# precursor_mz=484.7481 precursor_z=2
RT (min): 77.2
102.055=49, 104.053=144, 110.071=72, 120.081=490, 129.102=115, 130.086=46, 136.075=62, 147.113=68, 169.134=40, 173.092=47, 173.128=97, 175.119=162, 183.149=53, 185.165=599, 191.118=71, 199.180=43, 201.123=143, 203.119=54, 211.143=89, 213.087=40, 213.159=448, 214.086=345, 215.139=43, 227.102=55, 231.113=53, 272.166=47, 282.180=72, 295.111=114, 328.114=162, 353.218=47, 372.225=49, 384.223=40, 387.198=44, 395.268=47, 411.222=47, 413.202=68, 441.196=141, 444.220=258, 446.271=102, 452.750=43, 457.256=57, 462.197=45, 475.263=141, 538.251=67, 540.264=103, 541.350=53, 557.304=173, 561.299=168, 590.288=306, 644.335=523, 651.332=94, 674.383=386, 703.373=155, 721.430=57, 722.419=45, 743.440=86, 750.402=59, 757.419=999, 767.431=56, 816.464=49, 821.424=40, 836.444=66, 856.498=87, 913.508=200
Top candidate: FM(ox)IDALSR (prob. 0.99)
Mods: oxidation on M2; Calculated monoisotopic mass: 967.4797 Da; Precursor error: +2.0 ppm; Matched intensity: 31%
Fragment annotation:
  175.119 y_1+
  446.271 y_4+
  561.299 y_5+
  674.383 y_6+
  821.424 y_7+
  295.111 b_2+
  757.419 y_7-CH4SO+
  231.113 b_2-CH4SO+
  452.750 precursor-CH4SO++
  104.053 imm. M
  120.081 imm. F
Probably mixed in: VPDDLPLIDGDRK (3+, m/z 484.93): y_1+ 147.113, y_4+ 475.263, b_5+ 540.264, y_5+ 590.288, y_6+ 703.373, b_7+ 750.402, y_8+ 913.508

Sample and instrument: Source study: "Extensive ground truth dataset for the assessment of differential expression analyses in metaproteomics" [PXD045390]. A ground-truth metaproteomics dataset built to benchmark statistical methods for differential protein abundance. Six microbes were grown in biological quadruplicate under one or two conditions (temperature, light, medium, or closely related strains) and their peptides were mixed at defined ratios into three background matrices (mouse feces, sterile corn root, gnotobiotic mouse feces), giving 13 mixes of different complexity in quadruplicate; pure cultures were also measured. Cleavage enzyme: trypsin. Instrument used: Orbitrap Exploris 480. Fragmentation used: HCD.